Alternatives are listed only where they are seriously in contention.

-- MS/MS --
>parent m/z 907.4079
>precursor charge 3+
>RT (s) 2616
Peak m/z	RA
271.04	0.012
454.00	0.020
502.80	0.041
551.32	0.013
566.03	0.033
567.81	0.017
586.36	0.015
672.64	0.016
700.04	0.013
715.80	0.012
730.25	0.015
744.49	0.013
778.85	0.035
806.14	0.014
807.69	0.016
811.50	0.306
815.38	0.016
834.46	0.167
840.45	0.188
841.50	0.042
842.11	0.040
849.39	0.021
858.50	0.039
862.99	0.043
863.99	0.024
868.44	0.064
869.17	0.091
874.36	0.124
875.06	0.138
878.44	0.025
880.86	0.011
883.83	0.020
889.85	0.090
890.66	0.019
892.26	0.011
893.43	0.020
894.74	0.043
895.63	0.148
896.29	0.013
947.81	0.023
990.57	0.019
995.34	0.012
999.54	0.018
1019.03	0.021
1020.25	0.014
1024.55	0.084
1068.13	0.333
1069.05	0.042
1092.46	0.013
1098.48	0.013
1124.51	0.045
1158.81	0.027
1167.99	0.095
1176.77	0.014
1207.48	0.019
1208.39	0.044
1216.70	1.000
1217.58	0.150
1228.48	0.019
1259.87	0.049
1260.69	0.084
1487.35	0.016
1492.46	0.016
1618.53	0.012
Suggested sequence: NSSPSISPNTSFASDGS[Phospho]PS[Phospho]PLGGIKR (85%); else none of these (15%)
Modified residues: phosphorylation on S17 and phosphorylation on S19
Monoisotopic mass: 2719.1892 Da
Cleavages seen: 7 of 25
From protein: 5'-3' exoribonuclease 2 (Xrn2, Q9DBR1)
Location: 469-494
Measured neutral mass: 2719.202 Da
Stretches of unproven order: N1-S2, S5-I6, P8-T10, S11-S17, P18-R26
Matched peaks: 454.00: y9-H3PO4^2+ | 502.80: y9^2+ | 566.03: y11-H3PO4^2+ | 811.50: y23^3+ | 834.46: y24-H2O^3+ | 840.45: y24^3+ | 858.50: b18-H3PO4^2+ | 868.44: y16^2+ | 875.06: precursor-H3PO4^3+ | 1019.03: y20-H3PO4^2+ | 1024.55: y19^2+ | 1068.13: y20^2+ | 1167.99: y22^2+ | 1216.70: y23^2+ | 1259.87: y24^2+

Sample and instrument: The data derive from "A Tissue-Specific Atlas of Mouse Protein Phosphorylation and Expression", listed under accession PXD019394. organism=Mus musculus. Sample conditions: run type: fraction series; material: testis; extract: phosphopeptides, SCX-IMAC enrichment; fraction: 5. The protease used was trypsin. Acquisition: CID on LTQ Orbitrap. Fragments were measured at unit resolution, so match them within 0.5 m/z.